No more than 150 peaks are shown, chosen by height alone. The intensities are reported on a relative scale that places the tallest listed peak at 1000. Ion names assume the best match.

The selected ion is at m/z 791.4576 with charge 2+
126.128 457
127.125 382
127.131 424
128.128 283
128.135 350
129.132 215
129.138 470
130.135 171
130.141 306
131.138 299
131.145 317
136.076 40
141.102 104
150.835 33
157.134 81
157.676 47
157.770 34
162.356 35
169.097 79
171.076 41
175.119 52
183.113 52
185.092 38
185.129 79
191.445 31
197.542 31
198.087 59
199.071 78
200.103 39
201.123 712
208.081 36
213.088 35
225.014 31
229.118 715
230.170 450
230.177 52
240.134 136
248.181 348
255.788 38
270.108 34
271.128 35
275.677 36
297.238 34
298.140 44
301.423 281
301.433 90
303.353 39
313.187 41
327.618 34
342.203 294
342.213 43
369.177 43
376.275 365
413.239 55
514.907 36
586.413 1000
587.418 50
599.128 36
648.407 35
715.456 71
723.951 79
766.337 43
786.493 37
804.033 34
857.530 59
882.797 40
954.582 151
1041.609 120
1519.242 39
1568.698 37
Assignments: 376.28: y1 | 586.41: y3 | 715.46: y4 | 786.49: y5 | 857.53: y6 | 954.58: y7 | 1041.61: y8 | 229.12: b2 | 342.20: b3 | 413.24: b4 | 201.12: a2 | 141.10: int(PA-CO) | 157.13: int(LA-CO) | 169.10: int(PA) | 185.09: int(SP) | 185.13: int(LA) | 200.10: int(AQ) | 240.13: int(PAA) | 298.14: int(AEP) | 313.19: int(LAQ) | 369.18: int(PAAE) | 230.17: tag ion | 126.13: reporter | 127.13: reporter | 127.13: reporter | 128.13: reporter | 128.14: reporter | 129.13: reporter | 129.14: reporter | 130.14: reporter | 130.14: reporter | 131.14: reporter | 131.15: reporter | 587.42: y3 isotope
Top candidate: DILAQSPAAEPLK(tmt) [99%]
PTMs: a TMT 6/10/11-plex tag on K13
Theoretical neutral mass: 1580.8977 Da
Explained intensity: 80%
Bond coverage: 10 of 12
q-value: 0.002
Organism: Mus musculus

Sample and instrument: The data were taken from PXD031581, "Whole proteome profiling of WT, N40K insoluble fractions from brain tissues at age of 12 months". The sample was taken from Mus musculus. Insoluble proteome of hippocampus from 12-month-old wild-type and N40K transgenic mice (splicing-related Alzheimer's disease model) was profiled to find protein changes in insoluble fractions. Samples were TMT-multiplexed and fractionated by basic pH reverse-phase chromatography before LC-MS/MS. The sample: run type: fraction series; material: hippocampus; time: 12 months of age; extract: RIPA-insoluble fraction (8 M urea, 2% SDS); tmt mix: wild type and N40K transgenic; fraction: 29. enzyme=trypsin. Fragment spectra were generated by HCD and measured on Q Exactive HF.